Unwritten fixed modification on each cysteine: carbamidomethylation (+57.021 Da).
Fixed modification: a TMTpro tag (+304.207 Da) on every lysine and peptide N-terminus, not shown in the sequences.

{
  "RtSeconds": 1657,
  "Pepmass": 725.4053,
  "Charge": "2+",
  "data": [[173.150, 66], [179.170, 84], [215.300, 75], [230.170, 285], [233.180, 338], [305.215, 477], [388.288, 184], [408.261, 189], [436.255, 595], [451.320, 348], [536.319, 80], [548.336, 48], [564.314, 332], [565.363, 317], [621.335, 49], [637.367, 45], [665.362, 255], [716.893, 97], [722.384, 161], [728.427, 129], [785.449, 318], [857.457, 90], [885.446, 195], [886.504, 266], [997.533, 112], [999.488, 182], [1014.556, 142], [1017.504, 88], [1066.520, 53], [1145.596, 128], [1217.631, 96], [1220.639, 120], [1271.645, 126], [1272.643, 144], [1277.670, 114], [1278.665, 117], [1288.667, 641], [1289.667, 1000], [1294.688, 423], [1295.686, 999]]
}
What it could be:
- MQTGYNK - 0.99
Formula: C51[13C]14H106N12[15N]4O18S; Monoisotopic mass: 1448.7943 Da; Matched intensity: 46%; Backbone bonds with an ion: 6 of 6; Stretches of unproven order: none
Fragment ions: 305.215 is intact tag, 408.261 is a1, 436.255 is b1, 451.320 is y1, 536.319 is a2, 548.336 is y2-NH3, 564.314 is b2, 565.363 is y2, 637.367 is a3, 665.362 is b3, 716.893 is parent-NH3^2, 722.384 is b4, 728.427 is y3, 785.449 is y4, 857.457 is a5, 885.446 is b5, 886.504 is y5, 997.533 is y6-NH3, 999.488 is b6, 1014.556 is y6

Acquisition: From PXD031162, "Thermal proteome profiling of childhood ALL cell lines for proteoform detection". Organism of origin: Homo sapiens. The protein sample was treated with trypsin for digestion. Instrument used: Q Exactive HF. Fragmentation used: HCD.